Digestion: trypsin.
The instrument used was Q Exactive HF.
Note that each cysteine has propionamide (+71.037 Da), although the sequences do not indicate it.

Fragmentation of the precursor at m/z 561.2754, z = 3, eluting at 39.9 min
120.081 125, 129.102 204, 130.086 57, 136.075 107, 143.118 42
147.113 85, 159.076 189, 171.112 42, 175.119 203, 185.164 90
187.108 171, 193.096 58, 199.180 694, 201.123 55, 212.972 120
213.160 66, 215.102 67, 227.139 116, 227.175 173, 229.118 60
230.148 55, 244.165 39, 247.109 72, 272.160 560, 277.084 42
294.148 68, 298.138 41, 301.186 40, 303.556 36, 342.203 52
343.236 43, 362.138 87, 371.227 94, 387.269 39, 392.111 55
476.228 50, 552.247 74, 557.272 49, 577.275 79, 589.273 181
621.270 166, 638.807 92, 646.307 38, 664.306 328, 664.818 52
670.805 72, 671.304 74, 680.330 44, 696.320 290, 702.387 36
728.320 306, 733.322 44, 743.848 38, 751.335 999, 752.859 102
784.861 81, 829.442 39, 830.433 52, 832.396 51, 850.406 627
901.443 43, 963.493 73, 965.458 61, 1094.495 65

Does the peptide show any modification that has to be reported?
Yes, it has oxidation on M5 and oxidation on M13.

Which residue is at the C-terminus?
Lysine [K].

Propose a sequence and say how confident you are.
LLDVM[+15.9949]EDGLKEEM[+15.9949]K (prob. 0.90)

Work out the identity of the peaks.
[(147.113, "y1+"), (294.148, "y2+"), (680.330, "y5+"), (965.458, "y8+"), (1094.495, "y9+"), (621.270, "y10++"), (670.805, "y11++"), (728.320, "y12++"), (784.861, "y13++"), (227.175, "b2+"), (342.203, "b3+"), (129.102, "y1-H2O+"), (130.086, "y1-NH3+"), (230.148, "y2-CH4SO+"), (589.273, "y10-CH4SO++"), (638.807, "y11-CH4SO++"), (696.320, "y12-CH4SO++"), (752.859, "y13-CH4SO++"), (557.272, "b10-NH3++"), (199.180, "a2+"), (362.138, "internal DVM[+15.9949]"), (371.227, "internal LKE"), (392.111, "internal M[+15.9949]ED"), (671.304, "y11++ isotope")]

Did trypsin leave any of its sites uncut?
The peptide has 1, after K10.